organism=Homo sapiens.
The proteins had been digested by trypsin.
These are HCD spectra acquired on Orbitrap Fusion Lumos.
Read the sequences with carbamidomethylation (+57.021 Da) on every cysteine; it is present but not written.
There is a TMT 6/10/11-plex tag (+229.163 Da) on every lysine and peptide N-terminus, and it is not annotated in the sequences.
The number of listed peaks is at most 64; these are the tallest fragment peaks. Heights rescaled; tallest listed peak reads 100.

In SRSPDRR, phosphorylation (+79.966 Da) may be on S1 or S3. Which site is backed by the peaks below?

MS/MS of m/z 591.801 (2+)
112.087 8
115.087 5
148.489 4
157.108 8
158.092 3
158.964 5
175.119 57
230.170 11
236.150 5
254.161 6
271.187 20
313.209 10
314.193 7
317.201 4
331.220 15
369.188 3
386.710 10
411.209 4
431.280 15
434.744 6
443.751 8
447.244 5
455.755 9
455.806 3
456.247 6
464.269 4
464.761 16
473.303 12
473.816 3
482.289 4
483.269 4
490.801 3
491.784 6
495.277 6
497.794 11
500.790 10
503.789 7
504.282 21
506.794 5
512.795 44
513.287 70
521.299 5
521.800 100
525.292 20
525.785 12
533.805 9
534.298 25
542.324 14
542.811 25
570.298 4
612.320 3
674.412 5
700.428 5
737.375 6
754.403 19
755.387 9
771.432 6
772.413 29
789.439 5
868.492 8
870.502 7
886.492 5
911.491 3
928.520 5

Site = S3; peptide = SRS(ph)PDRR. Checked against b1 at 317.201 and b2 at 473.303: S3 fits, no fit for S1.

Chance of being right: 0.99
Peak annotations: 112.087 (imm. R-NH3); 157.108 (y1-H2O); 158.092 (y1-NH3); 175.119 (y1); 230.170 (cleaved tag); 313.209 (y2-H2O); 314.193 (y2-NH3); 317.201 (b1); 331.220 (y2); 369.188 (internal-PDR); 455.755 (b6-H3PO4++); 473.303 (b2); 525.292 (y4-H2O); 542.324 (b3-H3PO4); 542.811 (parent-H3PO4++); 612.320 (y5-H3PO4); 754.403 (b5-H3PO4)